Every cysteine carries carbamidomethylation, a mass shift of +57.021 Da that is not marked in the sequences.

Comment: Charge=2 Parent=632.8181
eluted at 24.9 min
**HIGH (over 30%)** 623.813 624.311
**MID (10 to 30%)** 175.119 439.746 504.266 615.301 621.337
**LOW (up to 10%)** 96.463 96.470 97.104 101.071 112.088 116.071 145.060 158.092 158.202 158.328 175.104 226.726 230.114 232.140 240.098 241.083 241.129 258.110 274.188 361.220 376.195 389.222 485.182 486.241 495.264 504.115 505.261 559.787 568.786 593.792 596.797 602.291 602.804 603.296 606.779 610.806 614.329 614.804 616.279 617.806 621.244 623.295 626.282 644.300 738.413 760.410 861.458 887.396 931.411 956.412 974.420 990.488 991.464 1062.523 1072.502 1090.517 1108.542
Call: QEETRPYSVR - high
Modifications: none | Elemental formula: C53H85N17O19 | Precursor mass error: +0.7 ppm | Bonds covered: 8 of 9 | Species: Pristionchus pacificus | Residues the ladder does not order: P6-Y7
Matched peaks: 101.071 a1, 112.088 immonium R-NH3, 158.092 y1-NH3, 175.119 y1, 230.114 a2, 240.098 b2-H2O, 241.083 b2-NH3, 258.110 b2, 274.188 y2, 361.220 y3, 389.222 y6 2+, 439.746 y7 2+, 495.264 y8-H2O 2+, 504.266 y8 2+, 559.787 y9-H2O 2+, 568.786 y9 2+, 621.337 y5, 623.813 precursor-H2O 2+, 624.311 precursor-NH3 2+, 644.300 b5, 760.410 y6-NH3, 861.458 y7-NH3, 887.396 b7-NH3, 974.420 b8-NH3, 1062.523 a9, 1072.502 b9-H2O, 1090.517 b9

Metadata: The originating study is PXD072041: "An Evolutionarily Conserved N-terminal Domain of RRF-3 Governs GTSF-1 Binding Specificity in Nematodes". Species listed for the study: Caenorhabditis briggsae and Pristionchus pacificus. Experimental condition: material: whole animals (gravid adults); genotype: wild type; treatment: IgG control (rabbit IgG); time: adult; extract: immunoprecipitation. The protease here was trypsin. Precursors were fragmented using HCD; instrument: Q Exactive Plus.